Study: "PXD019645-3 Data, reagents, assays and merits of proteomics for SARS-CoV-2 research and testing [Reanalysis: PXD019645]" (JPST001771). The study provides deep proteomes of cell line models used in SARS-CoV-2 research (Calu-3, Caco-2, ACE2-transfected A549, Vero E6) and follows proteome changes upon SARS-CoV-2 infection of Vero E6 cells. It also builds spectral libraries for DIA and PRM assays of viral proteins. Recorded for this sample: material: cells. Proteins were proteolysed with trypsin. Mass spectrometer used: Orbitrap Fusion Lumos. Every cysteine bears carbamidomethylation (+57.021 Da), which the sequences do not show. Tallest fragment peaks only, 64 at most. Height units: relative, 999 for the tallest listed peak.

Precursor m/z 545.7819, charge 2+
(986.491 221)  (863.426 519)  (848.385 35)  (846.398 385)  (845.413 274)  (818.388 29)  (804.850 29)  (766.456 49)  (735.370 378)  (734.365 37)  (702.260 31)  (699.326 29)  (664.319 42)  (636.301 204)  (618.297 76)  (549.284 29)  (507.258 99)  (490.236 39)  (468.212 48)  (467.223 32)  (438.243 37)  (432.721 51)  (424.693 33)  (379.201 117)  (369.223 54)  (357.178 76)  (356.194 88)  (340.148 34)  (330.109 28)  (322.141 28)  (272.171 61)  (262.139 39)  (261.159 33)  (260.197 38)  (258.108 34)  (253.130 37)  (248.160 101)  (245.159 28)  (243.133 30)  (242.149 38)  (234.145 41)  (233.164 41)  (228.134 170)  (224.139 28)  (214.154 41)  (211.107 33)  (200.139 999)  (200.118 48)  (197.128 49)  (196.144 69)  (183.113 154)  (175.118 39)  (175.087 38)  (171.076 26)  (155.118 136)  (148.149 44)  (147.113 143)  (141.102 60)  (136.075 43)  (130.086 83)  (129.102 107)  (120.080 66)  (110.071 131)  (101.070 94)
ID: NIQVEQMTK, probability 99%
Modifications: none
Mass error: +0.4 ppm
Share of listed intensity explained: 66%
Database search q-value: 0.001
Precursor neutral mass: 1089.549 Da
Stretches of unproven order: N1-I2
Fragment matches: [(101.070, "imm(Q)"), (129.102, "y1-H2O"), (130.086, "y1-NH3"), (147.113, "y1"), (200.139, "a2"), (211.107, "b2-NH3"), (214.154, "int. IQ-CO"), (228.134, "b2"), (242.149, "int. IQ"), (248.160, "y2"), (258.108, "int. EQ"), (356.194, "b3"), (357.178, "int. QVE"), (379.201, "y3"), (490.236, "y4-NH3"), (507.258, "y4"), (618.297, "y5-H2O"), (636.301, "y5"), (735.370, "y6"), (845.413, "y7-H2O"), (846.398, "y7-NH3"), (863.426, "y7")]